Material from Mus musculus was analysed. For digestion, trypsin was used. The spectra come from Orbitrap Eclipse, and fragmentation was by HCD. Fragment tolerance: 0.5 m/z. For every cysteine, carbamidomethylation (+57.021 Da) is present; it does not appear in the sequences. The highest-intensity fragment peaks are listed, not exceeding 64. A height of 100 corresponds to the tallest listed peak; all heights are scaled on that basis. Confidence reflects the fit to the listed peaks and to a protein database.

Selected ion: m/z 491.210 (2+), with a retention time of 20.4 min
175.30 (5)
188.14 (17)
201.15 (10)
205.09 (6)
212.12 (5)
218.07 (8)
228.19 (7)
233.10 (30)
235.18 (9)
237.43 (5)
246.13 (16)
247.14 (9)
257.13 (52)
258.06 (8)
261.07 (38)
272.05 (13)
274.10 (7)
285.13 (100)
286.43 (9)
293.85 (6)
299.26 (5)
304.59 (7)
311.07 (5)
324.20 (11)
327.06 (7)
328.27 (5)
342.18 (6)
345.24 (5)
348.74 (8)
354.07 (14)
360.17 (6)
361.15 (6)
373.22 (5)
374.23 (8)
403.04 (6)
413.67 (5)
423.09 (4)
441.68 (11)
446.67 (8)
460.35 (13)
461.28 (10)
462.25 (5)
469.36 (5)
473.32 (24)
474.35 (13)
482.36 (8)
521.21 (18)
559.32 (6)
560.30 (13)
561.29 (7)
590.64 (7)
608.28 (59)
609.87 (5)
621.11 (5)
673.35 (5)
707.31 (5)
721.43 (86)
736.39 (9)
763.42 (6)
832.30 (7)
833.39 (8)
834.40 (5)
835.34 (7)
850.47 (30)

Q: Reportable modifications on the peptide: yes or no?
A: None.

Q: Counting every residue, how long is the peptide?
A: Number of residues: 8.

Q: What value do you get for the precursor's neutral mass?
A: 980.405 Da [(m/z − 1.00728) × 2].

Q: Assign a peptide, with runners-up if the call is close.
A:
  MELSGCER (prob. 99%)

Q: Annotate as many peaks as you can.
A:
| m/z | ion |
|---|---|
| 175.30 | y1 |
| 521.21 | y4 |
| 608.28 | y5 |
| 721.43 | y6 |
| 850.47 | y7 |
| 261.07 | b2 |
| 374.23 | b3 |
| 461.28 | b4 |
| 833.39 | y7-NH3 |
| 233.10 | a2 |
| 834.40 | y7-NH3 isotope |

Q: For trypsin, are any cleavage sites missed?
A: No missed sites.

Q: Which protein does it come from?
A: Methylated-DNA--protein-cysteine methyltransferase (Mgmt, P26187), residues 19 to 26.

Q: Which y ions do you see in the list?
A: y1, y4, y5, y6 and y7.

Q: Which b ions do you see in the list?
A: b2, b3 and b4.